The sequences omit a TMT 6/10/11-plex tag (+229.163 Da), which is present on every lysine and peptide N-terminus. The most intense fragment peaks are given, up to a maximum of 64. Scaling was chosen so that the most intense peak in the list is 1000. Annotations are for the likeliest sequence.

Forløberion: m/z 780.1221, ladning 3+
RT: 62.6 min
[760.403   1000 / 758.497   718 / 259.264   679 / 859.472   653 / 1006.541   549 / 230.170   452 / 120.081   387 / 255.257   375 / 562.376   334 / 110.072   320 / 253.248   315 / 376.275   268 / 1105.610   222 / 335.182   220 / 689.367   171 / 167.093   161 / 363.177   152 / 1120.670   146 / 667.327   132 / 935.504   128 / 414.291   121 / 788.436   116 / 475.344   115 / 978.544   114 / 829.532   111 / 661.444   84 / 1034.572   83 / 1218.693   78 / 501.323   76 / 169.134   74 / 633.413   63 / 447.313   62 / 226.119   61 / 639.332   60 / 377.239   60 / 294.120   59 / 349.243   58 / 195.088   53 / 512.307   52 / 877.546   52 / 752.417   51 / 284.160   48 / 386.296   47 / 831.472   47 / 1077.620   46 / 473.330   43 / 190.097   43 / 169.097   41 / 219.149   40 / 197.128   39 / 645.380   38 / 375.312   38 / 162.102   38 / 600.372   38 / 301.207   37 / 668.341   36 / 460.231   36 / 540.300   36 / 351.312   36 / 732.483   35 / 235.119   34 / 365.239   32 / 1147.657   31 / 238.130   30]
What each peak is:
| m/z | ion |
|---|---|
| 447.313 | y2 +KA |
| 633.413 | y4 +SV |
| 732.483 | y5 +V |
| 829.532 | y6 +P |
| 512.307 | y8(2+) +GH |
| 689.367 | b5 |
| 788.436 | b6 +V |
| 935.504 | b7 +F |
| 1034.572 | b8 +V |
| 1147.657 | b9 +I |
| 1077.620 | y9-17 |
| 110.072 | H immonium |
| 120.081 | F immonium |
| 230.170 | cleaved tag |
Suggested sequence: LSSGDVFVIPAGHPVSVKA
Match probability: 85%
Also possible: LSSGDVFVIAPGHPVSVKA (confidence 10%)
Calculated monoisotopic mass: 2337.3462 Da
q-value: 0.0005

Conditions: Origin (species): Lathyrus oleraceus subsp. oleraceus. Conditions of this sample: material: seed protein isolate. Protein cleavage by trypsin. Measured on Q Exactive.